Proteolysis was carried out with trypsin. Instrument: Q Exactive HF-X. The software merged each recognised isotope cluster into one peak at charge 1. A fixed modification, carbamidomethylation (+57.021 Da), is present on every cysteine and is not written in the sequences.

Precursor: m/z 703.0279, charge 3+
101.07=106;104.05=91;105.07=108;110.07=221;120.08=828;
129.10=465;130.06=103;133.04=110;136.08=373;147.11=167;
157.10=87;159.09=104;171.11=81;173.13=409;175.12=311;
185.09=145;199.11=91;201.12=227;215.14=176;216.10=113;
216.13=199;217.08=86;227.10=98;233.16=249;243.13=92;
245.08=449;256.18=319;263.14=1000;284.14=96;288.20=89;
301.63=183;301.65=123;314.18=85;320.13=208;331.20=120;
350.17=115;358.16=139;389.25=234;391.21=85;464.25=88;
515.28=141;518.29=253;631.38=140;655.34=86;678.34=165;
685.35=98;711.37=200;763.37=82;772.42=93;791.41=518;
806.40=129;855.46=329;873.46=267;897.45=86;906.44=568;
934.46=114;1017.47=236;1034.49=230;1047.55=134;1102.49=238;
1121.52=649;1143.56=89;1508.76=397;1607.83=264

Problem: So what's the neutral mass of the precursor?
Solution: That works out to 2106.062 Da: (m/z − 1.00728) × 3.

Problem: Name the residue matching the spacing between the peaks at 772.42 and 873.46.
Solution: For a gap of 101.04, the match is threonine (T), with residue mass 101.05.

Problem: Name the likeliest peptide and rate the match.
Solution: SLSKPSTATISQDCLETLR (prob. 99%)

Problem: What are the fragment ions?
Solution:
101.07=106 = Q immonium;104.05=91 = none;105.07=108 = none;110.07=221 = none;120.08=828 = none;
129.10=465 = none;130.06=103 = none;133.04=110 = C(cam) immonium;136.08=373 = none;147.11=167 = none;
157.10=87 = none;159.09=104 = none;171.11=81 = none;173.13=409 = a2;175.12=311 = y1;
185.09=145 = none;199.11=91 = none;201.12=227 = b2;215.14=176 = none;216.10=113 = none;
216.13=199 = none;217.08=86 = none;227.10=98 = none;233.16=249 = none;243.13=92 = none;
245.08=449 = none;256.18=319 = none;263.14=1000 = none;284.14=96 = none;288.20=89 = y2;
301.63=183 = none;301.65=123 = none;314.18=85 = none;320.13=208 = none;331.20=120 = none;
350.17=115 = none;358.16=139 = none;389.25=234 = y3;391.21=85 = none;464.25=88 = none;
515.28=141 = none;518.29=253 = y4;631.38=140 = y5;655.34=86 = none;678.34=165 = none;
685.35=98 = none;711.37=200 = none;763.37=82 = none;772.42=93 = b8;791.41=518 = y6;
806.40=129 = none;855.46=329 = b9-H2O;873.46=267 = b9;897.45=86 = none;906.44=568 = y7;
934.46=114 = none;1017.47=236 = y8-NH3;1034.49=230 = y8;1047.55=134 = none;1102.49=238 = none;
1121.52=649 = y9;1143.56=89 = none;1508.76=397 = none;1607.83=264 = none

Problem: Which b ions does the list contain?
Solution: b2, b8 and b9.